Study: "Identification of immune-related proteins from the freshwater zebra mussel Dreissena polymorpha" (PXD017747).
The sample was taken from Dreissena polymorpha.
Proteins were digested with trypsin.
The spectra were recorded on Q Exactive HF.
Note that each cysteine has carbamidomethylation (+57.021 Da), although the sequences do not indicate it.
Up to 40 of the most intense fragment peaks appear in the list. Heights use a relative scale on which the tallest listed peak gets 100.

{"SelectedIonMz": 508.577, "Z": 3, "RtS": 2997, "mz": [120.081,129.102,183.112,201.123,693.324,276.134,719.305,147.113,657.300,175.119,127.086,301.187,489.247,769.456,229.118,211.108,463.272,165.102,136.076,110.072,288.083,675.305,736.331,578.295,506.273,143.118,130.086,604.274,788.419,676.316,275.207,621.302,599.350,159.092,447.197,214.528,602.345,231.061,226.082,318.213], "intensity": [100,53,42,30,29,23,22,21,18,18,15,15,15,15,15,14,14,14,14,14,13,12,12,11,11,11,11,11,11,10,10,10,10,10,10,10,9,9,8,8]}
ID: EVFQNGLDDGMK[+43.0058]K
ID confidence: 90%
Other contenders: -
PTMs: carbamylation on K12; Theoretical neutral mass: 1522.7086 Da; Share of listed intensity explained: 61%; Bond coverage: 7 of 12; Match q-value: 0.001; Protein's organism: Dreissena polymorpha; Neutral mass: 1522.709 Da; Residues whose order the peaks leave open: E1-V2, F3-G6, G10-M11
Peak identities: y1+ 147.11, y2+ 318.21, y4+ 506.27, y5+ 621.30, y6+ 736.33, b2+ 229.12, b6+ 675.31, y1-H2O+ 129.10, y1-NH3+ 130.09, y2-NH3+ 301.19, y4-NH3+ 489.25, y5-NH3+ 604.27, y6-NH3+ 719.31, b2-H2O+ 211.11, b6-H2O+ 657.30, a2+ 201.12, internal DD 231.06, internal FQ 276.13, internal DDG 288.08, internal FQNG 447.20, imm F 120.08